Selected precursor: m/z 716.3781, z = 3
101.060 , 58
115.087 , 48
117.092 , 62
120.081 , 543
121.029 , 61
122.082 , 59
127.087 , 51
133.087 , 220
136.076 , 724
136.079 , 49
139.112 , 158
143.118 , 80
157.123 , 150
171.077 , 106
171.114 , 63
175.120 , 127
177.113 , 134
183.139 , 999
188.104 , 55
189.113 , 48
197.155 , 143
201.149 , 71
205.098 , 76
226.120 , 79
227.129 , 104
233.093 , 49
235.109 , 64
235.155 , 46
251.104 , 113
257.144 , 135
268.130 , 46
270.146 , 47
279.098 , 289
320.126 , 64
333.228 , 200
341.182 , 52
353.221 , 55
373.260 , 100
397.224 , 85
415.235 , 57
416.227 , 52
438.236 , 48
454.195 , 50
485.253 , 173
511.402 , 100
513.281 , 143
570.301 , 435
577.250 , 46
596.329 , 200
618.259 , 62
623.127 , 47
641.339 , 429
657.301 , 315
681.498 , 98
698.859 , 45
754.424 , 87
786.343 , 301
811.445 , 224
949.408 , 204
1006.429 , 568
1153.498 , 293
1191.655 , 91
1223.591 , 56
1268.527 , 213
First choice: GLP[Oxidation]GVSGSVGEP[Oxidation]GPLGIAGPP[Oxidation]GAR 35%
Measured neutral mass: 2146.112 Da
Assigned peaks:
* 143.118 = a2
* 171.114 = b2
* 175.120 = y1
* 226.120 = internal AGP
* 257.144 = y5(2+)
* 268.130 = internal P[Oxidation]GP
* 270.146 = internal P[Oxidation]GV
* 341.182 = b4
* 416.227 = y4
* 438.236 = internal P[Oxidation]GPLG
* 513.281 = y5
* 570.301 = y6
* 596.329 = y13(2+)
* 641.339 = y7
* 754.424 = y8
* 811.445 = y9
* 1191.655 = y13
* 1223.591 = b14

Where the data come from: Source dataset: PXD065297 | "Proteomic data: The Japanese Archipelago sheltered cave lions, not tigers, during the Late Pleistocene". Recorded for this sample: organism: Panthera leo; material: bone; setting: modern museum specimen; extract: ammonium bicarbonate extraction, trypsin digestion. Cleaved with trypsin. The mass spectrometer used was Orbitrap Exploris 480, with HCD as the fragmentation method.